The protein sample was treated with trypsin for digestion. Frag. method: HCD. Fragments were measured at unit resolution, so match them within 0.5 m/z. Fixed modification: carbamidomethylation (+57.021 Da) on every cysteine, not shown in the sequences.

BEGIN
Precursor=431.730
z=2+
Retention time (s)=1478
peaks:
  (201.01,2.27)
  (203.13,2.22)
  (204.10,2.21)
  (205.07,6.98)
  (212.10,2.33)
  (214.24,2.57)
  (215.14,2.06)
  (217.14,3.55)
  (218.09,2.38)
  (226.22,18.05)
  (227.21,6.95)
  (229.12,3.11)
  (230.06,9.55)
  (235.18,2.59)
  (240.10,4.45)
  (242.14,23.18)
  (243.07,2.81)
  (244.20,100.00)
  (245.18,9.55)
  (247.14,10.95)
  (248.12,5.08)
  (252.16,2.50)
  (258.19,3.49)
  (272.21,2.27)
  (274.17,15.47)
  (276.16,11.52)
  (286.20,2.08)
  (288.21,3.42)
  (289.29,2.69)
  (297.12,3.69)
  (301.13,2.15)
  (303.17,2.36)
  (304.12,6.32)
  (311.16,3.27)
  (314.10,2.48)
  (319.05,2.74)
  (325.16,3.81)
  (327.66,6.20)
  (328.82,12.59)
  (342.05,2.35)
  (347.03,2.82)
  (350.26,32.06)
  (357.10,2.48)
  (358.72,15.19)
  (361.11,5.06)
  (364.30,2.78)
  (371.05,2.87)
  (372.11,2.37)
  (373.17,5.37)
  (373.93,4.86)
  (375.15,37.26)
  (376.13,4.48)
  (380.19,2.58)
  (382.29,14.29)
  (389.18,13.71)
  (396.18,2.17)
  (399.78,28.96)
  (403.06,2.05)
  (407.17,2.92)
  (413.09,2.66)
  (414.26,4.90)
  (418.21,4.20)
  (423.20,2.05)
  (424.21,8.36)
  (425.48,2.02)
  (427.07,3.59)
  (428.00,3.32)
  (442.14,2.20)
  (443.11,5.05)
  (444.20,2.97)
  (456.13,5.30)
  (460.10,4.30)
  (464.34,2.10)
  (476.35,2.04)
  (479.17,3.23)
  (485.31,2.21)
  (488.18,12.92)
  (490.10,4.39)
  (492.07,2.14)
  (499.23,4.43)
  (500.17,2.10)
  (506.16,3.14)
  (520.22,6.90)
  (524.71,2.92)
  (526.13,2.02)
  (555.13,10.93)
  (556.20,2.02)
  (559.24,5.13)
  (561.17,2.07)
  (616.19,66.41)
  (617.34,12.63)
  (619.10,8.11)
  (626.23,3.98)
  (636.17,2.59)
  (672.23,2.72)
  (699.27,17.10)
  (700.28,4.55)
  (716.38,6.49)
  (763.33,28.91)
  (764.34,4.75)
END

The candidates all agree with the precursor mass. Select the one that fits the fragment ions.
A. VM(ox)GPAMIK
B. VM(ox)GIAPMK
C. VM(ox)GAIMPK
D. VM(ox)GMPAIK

Answer: C

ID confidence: 99%
Identified fragments: 226.22 [y2-18], 229.12 [b2-18], 244.20 [y2], 247.14 [b2], 276.16 [a3], 304.12 [b3], 375.15 [y3 or b4], 382.29 [y7(2+)], 488.18 [y4 or b5], 559.24 [y5], 616.19 [y6], 617.34 [y6 isotope], 619.10 [b6], 716.38 [b7], 763.33 [y7], 764.34 [y7 isotope]